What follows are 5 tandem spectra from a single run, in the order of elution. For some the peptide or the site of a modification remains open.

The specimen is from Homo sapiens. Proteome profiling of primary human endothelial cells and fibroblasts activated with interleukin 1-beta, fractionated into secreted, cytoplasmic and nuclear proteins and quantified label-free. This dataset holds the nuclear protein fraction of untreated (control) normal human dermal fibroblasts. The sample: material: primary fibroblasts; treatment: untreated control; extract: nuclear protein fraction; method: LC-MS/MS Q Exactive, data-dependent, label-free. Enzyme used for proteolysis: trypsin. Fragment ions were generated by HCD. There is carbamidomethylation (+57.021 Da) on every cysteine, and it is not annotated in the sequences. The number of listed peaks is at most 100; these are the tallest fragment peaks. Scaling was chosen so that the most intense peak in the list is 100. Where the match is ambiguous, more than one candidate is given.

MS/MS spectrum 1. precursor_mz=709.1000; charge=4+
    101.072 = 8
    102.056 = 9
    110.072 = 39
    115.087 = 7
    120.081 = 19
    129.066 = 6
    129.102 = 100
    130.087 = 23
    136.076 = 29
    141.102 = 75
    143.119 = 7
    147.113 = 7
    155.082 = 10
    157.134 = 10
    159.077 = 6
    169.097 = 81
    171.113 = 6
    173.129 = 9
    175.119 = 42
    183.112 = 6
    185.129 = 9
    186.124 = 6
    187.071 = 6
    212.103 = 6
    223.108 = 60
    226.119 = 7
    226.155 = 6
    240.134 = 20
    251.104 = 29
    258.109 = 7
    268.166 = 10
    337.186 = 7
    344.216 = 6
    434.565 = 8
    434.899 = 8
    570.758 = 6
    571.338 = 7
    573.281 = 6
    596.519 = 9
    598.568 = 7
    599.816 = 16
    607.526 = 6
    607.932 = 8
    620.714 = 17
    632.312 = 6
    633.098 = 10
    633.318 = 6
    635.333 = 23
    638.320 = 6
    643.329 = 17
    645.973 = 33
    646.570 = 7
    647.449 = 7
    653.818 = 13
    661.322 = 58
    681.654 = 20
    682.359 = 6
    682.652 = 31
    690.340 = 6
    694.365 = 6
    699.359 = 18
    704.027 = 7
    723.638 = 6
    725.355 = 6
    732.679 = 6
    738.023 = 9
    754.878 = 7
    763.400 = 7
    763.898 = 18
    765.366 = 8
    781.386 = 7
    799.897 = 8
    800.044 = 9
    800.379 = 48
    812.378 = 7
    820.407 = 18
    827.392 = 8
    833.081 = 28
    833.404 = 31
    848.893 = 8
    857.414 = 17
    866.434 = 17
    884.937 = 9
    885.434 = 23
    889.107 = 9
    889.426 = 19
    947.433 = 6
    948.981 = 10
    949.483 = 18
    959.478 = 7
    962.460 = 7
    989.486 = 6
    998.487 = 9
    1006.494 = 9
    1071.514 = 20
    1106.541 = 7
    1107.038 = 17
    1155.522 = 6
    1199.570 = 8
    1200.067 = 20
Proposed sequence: PAPAVGEAEDKENQQATSGPNQPSVRR [98%]
Intensity explained: 33%
Organism: Homo sapiens
What each peak is: 169.097 -> b2, 141.102 -> a2, 175.119 -> y1, 833.081 -> y23(3+), 635.333 -> y12(2+), 240.134 -> internal APA, 1200.067 -> y22(2+) M+1, 699.359 -> y13(2+), 820.407 -> y15(2+), 949.483 -> y17(2+) M+1, 1107.038 -> y20(2+) M+1, 599.816 -> y11(2+), 268.166 -> internal PAV, 948.981 -> y17(2+), 884.937 -> y16(2+), 889.107 -> y25(3+), 1006.494 -> y18(2+), 800.044 -> y22(3+), 102.056 -> immonium E, 738.023 -> y20(3+), 101.072 -> immonium Q, 1199.570 -> y22(2+), 337.186 -> b4, 258.109 -> internal GEA, 763.400 -> y14(2+), 754.878 -> y14-NH3(2+), 1106.541 -> y20(2+)

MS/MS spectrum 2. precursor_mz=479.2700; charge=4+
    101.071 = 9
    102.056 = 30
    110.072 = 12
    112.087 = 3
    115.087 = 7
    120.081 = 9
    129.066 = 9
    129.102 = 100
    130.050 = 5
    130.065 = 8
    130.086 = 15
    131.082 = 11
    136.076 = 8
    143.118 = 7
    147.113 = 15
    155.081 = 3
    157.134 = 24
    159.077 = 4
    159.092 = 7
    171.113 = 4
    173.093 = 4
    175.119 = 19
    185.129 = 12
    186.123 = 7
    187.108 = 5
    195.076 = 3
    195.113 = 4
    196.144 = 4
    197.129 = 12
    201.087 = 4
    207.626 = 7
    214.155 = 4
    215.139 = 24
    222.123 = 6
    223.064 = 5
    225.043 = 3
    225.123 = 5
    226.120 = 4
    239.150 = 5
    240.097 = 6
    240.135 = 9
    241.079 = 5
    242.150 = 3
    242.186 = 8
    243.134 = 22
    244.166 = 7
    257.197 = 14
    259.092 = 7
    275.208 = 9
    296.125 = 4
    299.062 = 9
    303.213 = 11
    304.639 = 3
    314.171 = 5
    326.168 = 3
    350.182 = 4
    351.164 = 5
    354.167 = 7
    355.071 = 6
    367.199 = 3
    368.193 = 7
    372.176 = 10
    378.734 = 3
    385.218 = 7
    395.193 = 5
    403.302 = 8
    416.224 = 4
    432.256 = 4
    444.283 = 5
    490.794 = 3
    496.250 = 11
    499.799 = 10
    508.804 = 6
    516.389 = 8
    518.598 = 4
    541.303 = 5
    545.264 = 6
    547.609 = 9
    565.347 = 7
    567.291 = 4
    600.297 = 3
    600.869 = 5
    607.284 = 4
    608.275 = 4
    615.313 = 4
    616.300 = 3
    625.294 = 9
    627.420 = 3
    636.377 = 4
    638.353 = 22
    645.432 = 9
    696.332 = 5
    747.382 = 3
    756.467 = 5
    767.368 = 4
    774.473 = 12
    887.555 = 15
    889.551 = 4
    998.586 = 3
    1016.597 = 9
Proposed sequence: QKQQ[+0.9840]EAALELEELKKK [55%] / Q[+0.9840]KQQEAALELEELKKK [20%] / QKQQEAALELEELKKK at M+1 [15%] / QKQ[+0.9840]QEAALELEELKKK [5%]
Organism: Homo sapiens
What each peak is for the first candidate: 129.102 -> y1-H2O, 102.056 -> immonium E, 887.555 -> y7, 147.113 -> y1, 130.086 -> y1-NH3, 257.197 -> y2-H2O, 774.473 -> y6, 496.250 -> b4-H2O, 372.176 -> internal ELE, 499.799 -> y8-H2O(2+), 275.208 -> y2, 120.081 -> b2-H2O(2+), 1016.597 -> y8, 240.135 -> b2-NH3, 101.071 -> a1, 625.294 -> b5-H2O, 645.432 -> y5, 516.389 -> y4, 403.302 -> y3, 565.347 -> y9(2+), 368.193 -> b3-NH3, 354.167 -> internal ELE-H2O, 385.218 -> b3, 508.804 -> y8(2+), 696.332 -> b6-H2O, 444.283 -> y7(2+), 756.467 -> y6-H2O, 600.869 -> y10(2+), 239.150 -> b2-H2O, 314.171 -> internal ALE, 767.368 -> b7-H2O, 636.377 -> y11(2+), 378.734 -> y6-H2O(2+), 747.382 -> b13-H2O(2+), 998.586 -> y8-H2O, 627.420 -> y5-H2O

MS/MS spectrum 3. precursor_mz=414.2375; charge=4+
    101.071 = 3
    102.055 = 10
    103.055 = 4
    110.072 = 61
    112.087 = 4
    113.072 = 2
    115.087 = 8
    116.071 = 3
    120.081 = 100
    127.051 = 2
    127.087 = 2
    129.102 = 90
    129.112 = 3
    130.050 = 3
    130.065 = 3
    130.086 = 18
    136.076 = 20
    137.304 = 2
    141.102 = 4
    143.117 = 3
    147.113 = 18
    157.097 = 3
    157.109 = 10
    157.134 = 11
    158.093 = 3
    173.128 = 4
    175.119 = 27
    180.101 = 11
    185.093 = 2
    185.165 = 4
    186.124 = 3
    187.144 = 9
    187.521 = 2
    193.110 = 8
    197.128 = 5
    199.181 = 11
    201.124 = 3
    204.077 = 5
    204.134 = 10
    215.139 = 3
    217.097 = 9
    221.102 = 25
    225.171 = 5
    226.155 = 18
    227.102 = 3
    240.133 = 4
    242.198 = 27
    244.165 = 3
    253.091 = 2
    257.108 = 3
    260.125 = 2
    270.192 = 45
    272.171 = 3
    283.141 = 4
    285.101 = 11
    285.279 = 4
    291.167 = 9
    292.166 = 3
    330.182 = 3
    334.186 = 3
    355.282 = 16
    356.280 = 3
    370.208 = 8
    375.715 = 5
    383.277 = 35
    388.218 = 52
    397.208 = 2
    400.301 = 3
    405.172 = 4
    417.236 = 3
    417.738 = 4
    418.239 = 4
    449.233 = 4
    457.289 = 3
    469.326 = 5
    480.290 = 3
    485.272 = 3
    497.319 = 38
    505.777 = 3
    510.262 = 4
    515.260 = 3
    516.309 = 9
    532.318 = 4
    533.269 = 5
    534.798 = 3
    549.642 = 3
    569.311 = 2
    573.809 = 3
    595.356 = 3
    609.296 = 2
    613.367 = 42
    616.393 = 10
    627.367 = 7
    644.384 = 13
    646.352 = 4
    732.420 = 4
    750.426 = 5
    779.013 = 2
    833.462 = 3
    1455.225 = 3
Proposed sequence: RILNFLM[+15.9949]HPKPSGK [99%]
Intensity explained: 69%
Organism: Homo sapiens
What each peak is: 120.081 -> immonium F, 129.102 -> y1-H2O, 110.072 -> immonium H, 388.218 -> y4, 270.192 -> b2, 613.367 -> y6, 497.319 -> b4, 383.277 -> b3, 242.198 -> a2, 147.113 -> y1, 130.086 -> y1-NH3, 226.155 -> internal PK, 355.282 -> a3, 644.384 -> b5, 285.101 -> internal M[+15.9949]H, 616.393 -> a5, 204.134 -> y2, 516.309 -> y5, 291.167 -> y3, 370.208 -> y4-H2O, 627.367 -> b5-NH3, 375.715 -> y7(2+), 750.426 -> y7, 469.326 -> a4, 112.087 -> immonium R-NH3, 449.233 -> y8(2+), 732.420 -> y7-H2O, 595.356 -> y6-H2O, 505.777 -> y9(2+), 186.124 -> y2-H2O, 257.108 -> internal M[+15.9949]H-CO, 417.236 -> y8-CH4SO(2+), 157.097 -> internal PS-CO, 129.112 -> a1, 480.290 -> b4-NH3, 833.462 -> y8-CH4SO, 185.093 -> internal PS, 127.087 -> b2-NH3(2+)

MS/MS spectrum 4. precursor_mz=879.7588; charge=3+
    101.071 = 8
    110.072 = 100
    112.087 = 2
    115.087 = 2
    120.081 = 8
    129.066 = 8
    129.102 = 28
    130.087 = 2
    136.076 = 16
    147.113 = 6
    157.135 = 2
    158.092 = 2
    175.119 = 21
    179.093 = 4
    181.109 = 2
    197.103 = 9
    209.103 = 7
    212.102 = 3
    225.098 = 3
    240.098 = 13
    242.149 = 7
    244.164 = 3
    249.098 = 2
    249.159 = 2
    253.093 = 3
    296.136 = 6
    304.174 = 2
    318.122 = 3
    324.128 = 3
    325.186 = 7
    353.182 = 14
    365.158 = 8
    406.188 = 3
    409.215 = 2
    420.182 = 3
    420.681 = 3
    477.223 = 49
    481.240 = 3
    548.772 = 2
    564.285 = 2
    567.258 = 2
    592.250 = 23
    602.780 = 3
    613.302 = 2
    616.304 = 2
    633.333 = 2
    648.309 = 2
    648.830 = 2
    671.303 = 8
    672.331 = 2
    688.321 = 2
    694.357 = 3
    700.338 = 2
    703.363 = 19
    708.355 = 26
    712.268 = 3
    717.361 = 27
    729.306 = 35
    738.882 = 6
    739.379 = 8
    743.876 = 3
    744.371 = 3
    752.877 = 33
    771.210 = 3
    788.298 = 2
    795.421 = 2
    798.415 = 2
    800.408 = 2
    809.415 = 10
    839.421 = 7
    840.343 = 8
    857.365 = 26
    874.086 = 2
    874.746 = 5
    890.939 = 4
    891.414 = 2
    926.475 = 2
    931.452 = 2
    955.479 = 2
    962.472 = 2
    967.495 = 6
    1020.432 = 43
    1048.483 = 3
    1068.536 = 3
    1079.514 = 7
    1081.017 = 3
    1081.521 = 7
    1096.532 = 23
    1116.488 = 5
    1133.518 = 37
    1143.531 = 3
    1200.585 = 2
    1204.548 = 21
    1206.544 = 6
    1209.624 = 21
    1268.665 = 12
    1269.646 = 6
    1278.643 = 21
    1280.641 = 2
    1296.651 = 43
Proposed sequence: [-17.0265]-QQLQTTRQELSHALYQHDAACR [99%]
Intensity explained: 82%
Organism: Homo sapiens
What each peak is: 110.072 -> immonium H, 477.223 -> y4, 1296.651 -> b11, 1020.432 -> y8, 1133.518 -> y9, 729.306 -> y6, 752.877 -> b13(2+), 717.361 -> b12(2+), 857.365 -> y7, 708.355 -> b12-H2O(2+), 592.250 -> y5, 1096.532 -> b9, 1204.548 -> y10, 1278.643 -> b11-H2O, 175.119 -> y1, 1209.624 -> b10, 136.076 -> immonium Y, 353.182 -> b3, 240.098 -> b2, 1268.665 -> a11, 809.415 -> b14(2+), 197.103 -> internal SH-CO, 671.303 -> y11(2+), 840.343 -> y7-NH3, 365.158 -> y6(2+), 101.071 -> immonium Q, 209.103 -> internal HA, 1079.514 -> b9-NH3, 325.186 -> a3, 242.149 -> internal QL, 1081.521 -> b18(2+) M+1, 296.136 -> internal SHA, 967.495 -> b8, 1116.488 -> y9-NH3, 890.939 -> b15(2+), 318.122 -> y2-NH3, 1081.017 -> b18(2+), 1068.536 -> a9, 744.371 -> b13-NH3(2+), 212.102 -> a2, 420.681 -> y7-NH3(2+), 602.780 -> y10(2+), 225.098 -> internal SH, 1143.531 -> b20-NH3(2+), 324.128 -> internal HDA, 743.876 -> b13-H2O(2+), 253.093 -> internal HD, 481.240 -> b4, 406.188 -> y3, 420.182 -> y7-H2O(2+), 112.087 -> immonium R-NH3, 567.258 -> y9(2+), 181.109 -> internal HA-CO, 874.086 -> precursor-NH3(3+), 158.092 -> y1-NH3, 548.772 -> b9(2+), 564.285 -> b5-H2O, 891.414 -> y15-NH3(2+), 409.215 -> internal LSHA, 648.830 -> b11(2+), 800.408 -> b14-H2O(2+)

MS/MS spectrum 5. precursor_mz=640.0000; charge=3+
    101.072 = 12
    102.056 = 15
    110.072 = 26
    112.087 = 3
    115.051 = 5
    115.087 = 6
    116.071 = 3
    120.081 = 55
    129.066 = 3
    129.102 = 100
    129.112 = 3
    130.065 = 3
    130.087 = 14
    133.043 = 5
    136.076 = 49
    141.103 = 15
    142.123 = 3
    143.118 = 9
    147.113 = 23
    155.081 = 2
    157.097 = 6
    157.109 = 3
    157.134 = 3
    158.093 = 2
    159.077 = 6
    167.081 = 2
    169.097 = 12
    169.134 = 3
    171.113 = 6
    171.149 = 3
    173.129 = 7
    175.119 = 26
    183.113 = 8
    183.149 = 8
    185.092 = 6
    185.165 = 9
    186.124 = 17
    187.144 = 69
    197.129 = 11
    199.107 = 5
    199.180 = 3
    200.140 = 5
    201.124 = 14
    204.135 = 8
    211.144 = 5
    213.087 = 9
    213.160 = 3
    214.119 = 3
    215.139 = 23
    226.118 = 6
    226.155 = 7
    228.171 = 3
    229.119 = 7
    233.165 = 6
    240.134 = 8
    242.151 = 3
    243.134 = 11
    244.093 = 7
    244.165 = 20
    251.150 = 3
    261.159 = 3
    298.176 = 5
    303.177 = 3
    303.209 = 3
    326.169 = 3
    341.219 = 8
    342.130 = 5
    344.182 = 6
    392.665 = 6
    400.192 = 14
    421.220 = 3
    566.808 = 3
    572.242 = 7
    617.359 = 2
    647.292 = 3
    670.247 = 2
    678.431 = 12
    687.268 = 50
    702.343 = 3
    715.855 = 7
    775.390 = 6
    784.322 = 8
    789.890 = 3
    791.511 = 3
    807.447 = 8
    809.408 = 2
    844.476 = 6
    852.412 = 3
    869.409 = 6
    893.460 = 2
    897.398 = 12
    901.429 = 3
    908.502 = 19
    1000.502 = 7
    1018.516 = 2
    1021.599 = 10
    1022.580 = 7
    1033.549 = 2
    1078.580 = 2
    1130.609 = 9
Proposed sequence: RQN[+0.9840]GDDPLLTYRFPPK [90%] / RQ[+0.9840]NGDDPLLTYRFPPK [10%]
Too few site-determining ions to place the modification firmly.
Intensity explained: 45%
Organism: Homo sapiens
What each peak is for the first candidate: 129.102 -> y1-H2O, 120.081 -> immonium F, 687.268 -> b6, 136.076 -> immonium Y, 147.113 -> y1, 244.165 -> y2, 908.502 -> y7, 130.087 -> y1-NH3, 400.192 -> b3, 101.072 -> immonium Q, 897.398 -> b8, 341.219 -> y3, 784.322 -> b7, 807.447 -> y6, 572.242 -> b5, 226.155 -> y2-H2O, 715.855 -> b12(2+), 869.409 -> a8, 171.113 -> y3(2+), 392.665 -> b7(2+), 129.112 -> a1, 421.220 -> internal TYR, 112.087 -> immonium R-NH3, 326.169 -> internal DPL, 670.247 -> b6-NH3